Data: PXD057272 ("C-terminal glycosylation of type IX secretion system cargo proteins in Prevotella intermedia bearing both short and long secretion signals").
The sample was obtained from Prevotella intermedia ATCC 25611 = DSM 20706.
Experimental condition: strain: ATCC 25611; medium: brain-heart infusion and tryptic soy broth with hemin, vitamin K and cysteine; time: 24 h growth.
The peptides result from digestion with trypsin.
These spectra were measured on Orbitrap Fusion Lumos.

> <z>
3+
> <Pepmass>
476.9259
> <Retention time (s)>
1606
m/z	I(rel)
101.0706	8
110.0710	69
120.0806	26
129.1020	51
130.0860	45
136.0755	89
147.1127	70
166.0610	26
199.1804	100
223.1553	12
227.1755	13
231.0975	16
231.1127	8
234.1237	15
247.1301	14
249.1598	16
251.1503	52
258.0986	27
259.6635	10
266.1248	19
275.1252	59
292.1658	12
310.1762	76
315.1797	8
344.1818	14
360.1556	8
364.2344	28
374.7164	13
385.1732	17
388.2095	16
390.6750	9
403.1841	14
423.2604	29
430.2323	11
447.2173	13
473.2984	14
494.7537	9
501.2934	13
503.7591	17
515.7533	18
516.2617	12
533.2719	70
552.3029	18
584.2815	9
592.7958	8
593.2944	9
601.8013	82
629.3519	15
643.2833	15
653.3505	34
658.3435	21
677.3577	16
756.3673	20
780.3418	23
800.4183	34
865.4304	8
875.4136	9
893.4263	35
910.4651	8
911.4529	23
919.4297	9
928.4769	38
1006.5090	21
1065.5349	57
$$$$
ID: IIHHQFTELYK
Certainty: 99%
Other candidates: none
Mods: none | Elemental formula: C68H101N17O17 | Calculated mass: 1427.7561 Da | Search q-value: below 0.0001 | Protein: 4-hydroxy-tetrahydrodipicolinate synthase (dapA, A0A2M8M7C7) | Precursor neutral mass: 1427.756 Da | Residues whose order the peaks leave open: none
Explained peaks: 147.1127 (y1), 310.1762 (y2), 423.2604 (y3), 552.3029 (y4), 653.3505 (y5), 800.4183 (y6), 928.4769 (y7), 1065.5349 (y8), 533.2719 (y8++), 601.8013 (y9++), 658.3435 (y10++), 227.1755 (b2), 364.2344 (b3), 501.2934 (b4), 251.1503 (b4++), 629.3519 (b5), 315.1797 (b5++), 1006.5090 (b8), 503.7591 (b8++), 129.1020 (y1-H2O), 130.0860 (y1-NH3), 292.1658 (y2-H2O), 910.4651 (y7-H2O), 911.4529 (y7-NH3), 592.7958 (y9-H2O++), 430.2323 (b7-H2O++), 494.7537 (b8-H2O++), 199.1804 (a2), 473.2984 (a4), 231.0975 (int(TE)), 247.1301 (int(HH-CO)), 266.1248 (int(HQ)), 275.1252 (int(HH)), 344.1818 (int(TEL)), 388.2095 (int(IHH)), 403.1841 (int(HHQ)), 101.0706 (immonium Q), 110.0710 (immonium H), 120.0806 (immonium F), 136.0755 (immonium Y), 593.2944 (y9-H2O++ iso1)